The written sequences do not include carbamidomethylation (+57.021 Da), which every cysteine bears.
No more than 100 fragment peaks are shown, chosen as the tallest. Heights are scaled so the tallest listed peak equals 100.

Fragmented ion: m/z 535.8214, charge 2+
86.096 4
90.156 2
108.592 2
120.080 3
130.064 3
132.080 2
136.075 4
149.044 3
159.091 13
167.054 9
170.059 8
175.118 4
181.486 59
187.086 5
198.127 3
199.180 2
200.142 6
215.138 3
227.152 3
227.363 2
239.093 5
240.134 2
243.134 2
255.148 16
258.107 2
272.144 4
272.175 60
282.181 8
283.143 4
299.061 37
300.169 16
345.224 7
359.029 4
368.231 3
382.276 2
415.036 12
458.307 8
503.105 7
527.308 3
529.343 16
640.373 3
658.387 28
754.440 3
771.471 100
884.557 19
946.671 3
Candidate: WIIEALGIR
Certainty: secure, 99%
Mods: none
Chemical formula: C51H83N13O12
Precursor mass error: -0.2 ppm
Matched intensity: 56%
Bonds covered: 7 of 8
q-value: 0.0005
Protein: Bifunctional glutamate/proline--tRNA ligase (EPRS1, P07814)
Protein positions: 408-416
Peptide ends: one end was not made by the enzyme
Stretches of unproven order: G7-I8
Ion assignments:
- 86.096: imm L/I
- 159.091: imm W
- 175.118: y1
- 215.138: IE-CO internal
- 243.134: IE internal
- 272.175: a2
- 300.169: b2
- 345.224: y3
- 458.307: y4
- 527.308: p-NH3^2
- 529.343: y5
- 640.373: y6-H2O
- 658.387: y6
- 754.440: y7-NH3
- 771.471: y7
- 884.557: y8

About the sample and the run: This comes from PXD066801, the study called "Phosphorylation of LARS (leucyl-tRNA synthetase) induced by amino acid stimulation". Source organism: Homo sapiens. Sample details: strain: HEK293T; material: cells; genotype: overexpression of FLAG-tagged LARS; extract: anti-FLAG affinity purification, in-gel digest of LARS band. The peptides come from proteins digested with trypsin. The mass spectrometer was Orbitrap Eclipse.